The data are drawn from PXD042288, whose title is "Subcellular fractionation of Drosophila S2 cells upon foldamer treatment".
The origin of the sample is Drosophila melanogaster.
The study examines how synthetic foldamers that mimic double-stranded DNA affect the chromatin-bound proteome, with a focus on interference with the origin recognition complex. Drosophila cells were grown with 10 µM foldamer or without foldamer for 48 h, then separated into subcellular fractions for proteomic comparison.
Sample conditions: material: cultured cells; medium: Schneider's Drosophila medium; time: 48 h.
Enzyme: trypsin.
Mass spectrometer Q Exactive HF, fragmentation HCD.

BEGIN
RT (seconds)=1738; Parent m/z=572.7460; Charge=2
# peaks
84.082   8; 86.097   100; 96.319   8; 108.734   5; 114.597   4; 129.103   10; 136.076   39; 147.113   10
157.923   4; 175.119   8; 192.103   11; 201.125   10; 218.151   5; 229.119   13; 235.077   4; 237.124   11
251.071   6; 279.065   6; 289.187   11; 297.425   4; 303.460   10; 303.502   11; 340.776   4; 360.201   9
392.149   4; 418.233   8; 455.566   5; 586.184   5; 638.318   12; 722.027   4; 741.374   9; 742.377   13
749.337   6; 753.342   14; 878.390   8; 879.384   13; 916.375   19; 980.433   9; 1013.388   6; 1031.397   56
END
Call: IDM(diox)DGYEAAK
ID confidence: strong
Modifications: dioxidation on M3
Chemical formula: C47H73N11O20S
Monoisotopic mass: 1143.4754 Da
Explained intensity: 68%
Cleavages seen: 8 of 9
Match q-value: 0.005
Observed mass: 1143.477 Da
Stretches of unproven order: G5-Y6
Peak assignments: 84.082: K-NH3 immonium | 86.097: L/I immonium | 129.103: y1-H2O | 136.076: Y immonium | 147.113: y1 | 201.125: a2 | 218.151: y2 | 229.119: b2 | 251.071: int(DM(diox)-CO) | 279.065: int(DM(diox)) | 289.187: y3 | 392.149: b3 | 418.233: y4 | 638.318: y6 | 753.342: y7 | 916.375: y8 | 1013.388: y9-H2O | 1031.397: y9